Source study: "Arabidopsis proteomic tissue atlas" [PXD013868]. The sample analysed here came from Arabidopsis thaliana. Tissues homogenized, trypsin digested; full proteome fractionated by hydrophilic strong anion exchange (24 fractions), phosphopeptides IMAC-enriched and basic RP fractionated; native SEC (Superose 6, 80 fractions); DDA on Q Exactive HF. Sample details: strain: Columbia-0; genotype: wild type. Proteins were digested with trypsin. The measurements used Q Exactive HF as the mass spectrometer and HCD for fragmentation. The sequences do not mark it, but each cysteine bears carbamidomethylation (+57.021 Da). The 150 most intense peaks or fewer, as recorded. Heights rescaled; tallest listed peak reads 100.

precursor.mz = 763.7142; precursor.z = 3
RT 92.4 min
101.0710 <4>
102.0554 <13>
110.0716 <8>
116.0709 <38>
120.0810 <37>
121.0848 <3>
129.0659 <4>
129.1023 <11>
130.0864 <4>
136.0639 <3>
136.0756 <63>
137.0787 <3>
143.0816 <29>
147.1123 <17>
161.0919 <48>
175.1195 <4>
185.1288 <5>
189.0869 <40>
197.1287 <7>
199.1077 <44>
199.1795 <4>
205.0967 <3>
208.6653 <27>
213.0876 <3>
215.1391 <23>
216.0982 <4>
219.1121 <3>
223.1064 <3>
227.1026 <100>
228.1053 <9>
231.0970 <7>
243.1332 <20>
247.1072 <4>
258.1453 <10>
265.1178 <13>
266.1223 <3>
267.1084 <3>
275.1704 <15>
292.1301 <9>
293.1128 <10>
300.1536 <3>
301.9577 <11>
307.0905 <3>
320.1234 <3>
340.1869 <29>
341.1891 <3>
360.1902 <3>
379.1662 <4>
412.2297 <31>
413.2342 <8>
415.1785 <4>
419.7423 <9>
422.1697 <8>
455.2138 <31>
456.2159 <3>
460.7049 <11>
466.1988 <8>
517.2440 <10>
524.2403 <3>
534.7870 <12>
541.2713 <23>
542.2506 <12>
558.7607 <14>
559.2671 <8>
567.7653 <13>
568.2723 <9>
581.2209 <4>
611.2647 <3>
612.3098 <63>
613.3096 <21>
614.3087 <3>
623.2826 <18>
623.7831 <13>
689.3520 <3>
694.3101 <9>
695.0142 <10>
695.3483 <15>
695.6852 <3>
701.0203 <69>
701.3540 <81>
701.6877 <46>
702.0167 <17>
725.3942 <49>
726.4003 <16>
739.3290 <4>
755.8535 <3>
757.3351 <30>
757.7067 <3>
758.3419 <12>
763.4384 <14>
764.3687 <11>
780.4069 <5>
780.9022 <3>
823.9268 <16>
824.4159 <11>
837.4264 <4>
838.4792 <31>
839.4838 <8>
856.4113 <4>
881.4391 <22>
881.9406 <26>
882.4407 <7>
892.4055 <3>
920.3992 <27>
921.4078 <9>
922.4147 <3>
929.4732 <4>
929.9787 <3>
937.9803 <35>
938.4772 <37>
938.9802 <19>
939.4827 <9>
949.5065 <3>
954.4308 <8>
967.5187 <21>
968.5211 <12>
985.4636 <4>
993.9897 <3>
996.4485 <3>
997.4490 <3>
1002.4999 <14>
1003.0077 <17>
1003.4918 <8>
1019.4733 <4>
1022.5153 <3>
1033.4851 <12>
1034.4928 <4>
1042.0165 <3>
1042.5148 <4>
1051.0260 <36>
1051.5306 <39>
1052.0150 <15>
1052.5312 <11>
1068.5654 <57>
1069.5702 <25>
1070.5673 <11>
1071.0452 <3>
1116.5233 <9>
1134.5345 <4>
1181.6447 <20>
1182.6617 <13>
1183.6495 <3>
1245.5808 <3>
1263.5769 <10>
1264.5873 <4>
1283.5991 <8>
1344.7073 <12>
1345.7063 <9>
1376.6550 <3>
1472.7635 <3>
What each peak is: 147.1123 [y(1)+ +K], 275.1704 [y(2)+ +Q], 412.2297 [y(3)+ +H], 541.2713 [y(4)+ +E], 612.3098 [y(5)+ +A], 725.3942 [y(6)+ +L], 838.4792 [y(7)+ +L], 419.7423 [y(7)++], 967.5187 [y(8)+ +E], 1068.5654 [y(9)+ +T], 534.7870 [y(9)++], 1181.6447 [y(10)+ +L], 1344.7073 [y(11)+ +Y], 1472.7635 [y(12)+ +Q], 780.4069 [y(13)++ +S], 823.9268 [y(14)++ +S], 881.4391 [y(15)++ +D], 937.9803 [y(16)++ +I], 1002.4999 [y(17)++ +E], 1051.0260 [y(18)++ +P], 701.0203 [y(18)+++], 189.0869 [b(2)+ +ST], 415.1785 [b(4)+ +PE], 129.1023 [y(1)-H2O+], 130.0864 [y(1)-NH3+], 524.2403 [y(4)-NH3+], 949.5065 [y(8)-H2O+], 929.4732 [y(16)-NH3++], 993.9897 [y(17)-NH3++], 1042.0165 [y(18)-H2O++], 161.0919 [a(2)+], 258.1453 [a(3)+], 757.7067 [p-H2O+++], 185.1288 [LA internal], 197.1287 [LT-H2O internal], 199.1077 [TP internal], 213.0876 [TE-H2O internal], 215.1391 [LT internal], 216.0982 [SQ internal], 227.1026 [PE internal], 231.0970 [TE internal], 243.1332 [EI internal], 266.1223 [HQ internal], 267.1084 [EH internal], 292.1301 [QY internal], 340.1869 [PEI internal], 455.2138 [PEID internal], 101.0710 [immonium Q], 102.0554 [immonium E], 110.0716 [immonium H], 136.0756 [immonium Y], 137.0787 [immonium Y isotope], 228.1053 [PE internal isotope], 341.1891 [PEI internal isotope], 413.2342 [y(3)+ isotope], 456.2159 [PEID internal isotope], 613.3096 [y(5)+ isotope], 614.3087 [y(5)+ 2nd isotope], 701.3540 [y(18)+++ isotope], 701.6877 [y(18)+++ 2nd isotope], 702.0167 [y(18)+++ 3rd isotope], 726.4003 [y(6)+ isotope], 780.9022 [y(13)++ isotope], 839.4838 [y(7)+ isotope], 881.9406 [y(15)++ isotope], 882.4407 [y(15)++ 2nd isotope], 929.9787 [y(16)-NH3++ isotope], 938.4772 [y(16)++ isotope], 938.9802 [y(16)++ 2nd isotope], 939.4827 [y(16)++ 3rd isotope], 968.5211 [y(8)+ isotope], 1003.0077 [y(17)++ isotope], 1042.5148 [y(18)-H2O++ isotope], 1051.5306 [y(18)++ isotope], 1069.5702 [y(9)+ isotope], 1070.5673 [y(9)+ 2nd isotope], 1345.7063 [y(11)+ isotope]
Proposed sequence: STPEIDSSQYLTELLAEHQK
Confidence in the match: confident
Formula: C99H157N25O37 | Monoisotopic mass: 2288.1172 Da | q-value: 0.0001 | Precursor neutral mass: 2288.121 Da | Order not fixed by the main ion series: S1-T2